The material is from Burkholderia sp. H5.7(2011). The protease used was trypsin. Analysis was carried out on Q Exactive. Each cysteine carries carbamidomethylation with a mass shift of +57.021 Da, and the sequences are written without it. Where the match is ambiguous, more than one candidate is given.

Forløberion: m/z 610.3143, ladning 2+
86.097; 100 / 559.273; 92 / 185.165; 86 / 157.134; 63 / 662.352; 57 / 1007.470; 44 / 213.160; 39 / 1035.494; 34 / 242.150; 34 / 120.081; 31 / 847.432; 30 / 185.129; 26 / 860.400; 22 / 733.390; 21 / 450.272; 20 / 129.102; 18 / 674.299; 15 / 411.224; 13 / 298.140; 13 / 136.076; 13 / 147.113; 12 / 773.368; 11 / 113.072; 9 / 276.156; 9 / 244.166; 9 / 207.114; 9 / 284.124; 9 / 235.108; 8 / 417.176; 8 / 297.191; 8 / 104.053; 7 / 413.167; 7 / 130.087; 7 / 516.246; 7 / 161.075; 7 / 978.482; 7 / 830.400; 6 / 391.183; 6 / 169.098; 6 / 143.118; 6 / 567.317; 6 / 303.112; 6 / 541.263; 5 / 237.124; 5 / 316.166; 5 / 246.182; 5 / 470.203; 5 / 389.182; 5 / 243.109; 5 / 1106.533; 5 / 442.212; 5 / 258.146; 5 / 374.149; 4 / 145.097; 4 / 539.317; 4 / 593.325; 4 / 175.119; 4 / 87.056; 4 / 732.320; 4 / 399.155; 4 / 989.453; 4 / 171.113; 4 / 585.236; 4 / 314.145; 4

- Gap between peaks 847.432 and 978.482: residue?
  Taking the difference yields 131.050, in agreement with methionine (M), residue mass 131.040.

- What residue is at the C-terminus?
  Lysine, written K.

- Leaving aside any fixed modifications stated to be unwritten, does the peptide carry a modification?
  No, nothing to report.

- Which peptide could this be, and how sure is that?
  ALGMNAPDGFVK
Chance of being right: 99%

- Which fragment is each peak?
  y(1)	147.11
y(2)	246.18
y(4)	450.27
y(6)	662.35
y(7)	733.39
y(8)	847.43
y(9)	978.48
y(10)	1035.49
b(2)	185.13
b(3)	242.15
y(1)-H2O	129.10
y(1)-NH3	130.09
y(8)-NH3	830.40
b(5)-NH3	470.20
a(2)	157.13
int. LG-CO	143.12
int. AP	169.10
int. LG	171.11
int. APD	284.12
int. GMN	303.11
int. GMNA	374.15
int. PDGF	417.18
int. PDGFV	516.25
Imm-L/I	86.10
Imm-N	87.06
Imm-M	104.05
Imm-F	120.08
Apparently also in the isolation window: IVFSVDPADEK/2 at m/z 610.32, with b(2) 213.16, y(2) 276.16, y(3) 391.18, y(5) 559.27, y(6) 674.30, y(7) 773.37, y(8) 860.40, y(9) 1007.47, y(10) 1106.53